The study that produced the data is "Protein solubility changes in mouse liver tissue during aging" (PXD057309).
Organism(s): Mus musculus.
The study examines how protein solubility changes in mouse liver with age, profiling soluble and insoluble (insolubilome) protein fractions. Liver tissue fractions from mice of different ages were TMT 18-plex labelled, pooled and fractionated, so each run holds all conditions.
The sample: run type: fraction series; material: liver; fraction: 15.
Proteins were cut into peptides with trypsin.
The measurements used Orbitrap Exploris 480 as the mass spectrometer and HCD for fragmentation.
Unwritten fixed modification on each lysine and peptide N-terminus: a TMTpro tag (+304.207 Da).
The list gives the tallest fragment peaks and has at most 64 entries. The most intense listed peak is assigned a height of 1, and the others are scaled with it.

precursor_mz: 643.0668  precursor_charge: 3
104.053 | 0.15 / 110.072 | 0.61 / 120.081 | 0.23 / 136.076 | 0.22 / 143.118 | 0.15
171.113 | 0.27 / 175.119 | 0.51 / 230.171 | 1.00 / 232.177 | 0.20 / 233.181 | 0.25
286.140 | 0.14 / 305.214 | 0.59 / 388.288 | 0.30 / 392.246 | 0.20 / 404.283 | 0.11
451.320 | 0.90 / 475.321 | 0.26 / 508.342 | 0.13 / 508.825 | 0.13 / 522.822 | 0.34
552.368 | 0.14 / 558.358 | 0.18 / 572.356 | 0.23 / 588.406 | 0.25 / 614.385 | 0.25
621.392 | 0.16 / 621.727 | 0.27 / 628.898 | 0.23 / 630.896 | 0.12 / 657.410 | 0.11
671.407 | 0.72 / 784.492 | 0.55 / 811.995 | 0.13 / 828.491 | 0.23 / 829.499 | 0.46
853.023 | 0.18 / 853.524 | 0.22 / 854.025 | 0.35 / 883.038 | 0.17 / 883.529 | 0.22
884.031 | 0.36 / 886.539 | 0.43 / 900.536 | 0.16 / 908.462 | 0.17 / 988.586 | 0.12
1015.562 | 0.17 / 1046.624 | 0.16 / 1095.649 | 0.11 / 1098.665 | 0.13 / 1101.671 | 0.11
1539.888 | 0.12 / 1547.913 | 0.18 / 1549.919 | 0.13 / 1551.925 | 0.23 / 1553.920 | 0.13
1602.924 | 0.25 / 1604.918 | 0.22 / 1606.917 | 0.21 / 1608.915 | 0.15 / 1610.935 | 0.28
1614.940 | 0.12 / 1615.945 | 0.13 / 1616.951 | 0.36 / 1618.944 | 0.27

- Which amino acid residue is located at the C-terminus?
  Lysine, written K.

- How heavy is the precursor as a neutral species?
  Neutral mass: 1926.179 Da; formula: (m/z − 1.00728) × 3.

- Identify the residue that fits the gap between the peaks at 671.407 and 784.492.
  gap=113.085; residue=leucine or isoleucine (L/I); residue mass=113.084

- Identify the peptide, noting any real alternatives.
  SGKYVLGYK
ID confidence: 0.99

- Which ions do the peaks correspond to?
  136.076 imm Y | 305.214 tag ion | 392.246 b1 | 451.320 y1 | 522.822 b4(2+) | 572.356 b5(2+) | 614.385 y2 | 628.898 b6(2+) | 657.410 b7(2+) | 671.407 y3 | 784.492 y4 | 1046.624 y6

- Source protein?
  Large ribosomal subunit protein eL30 (Rpl30, P62889), residues 24 to 32.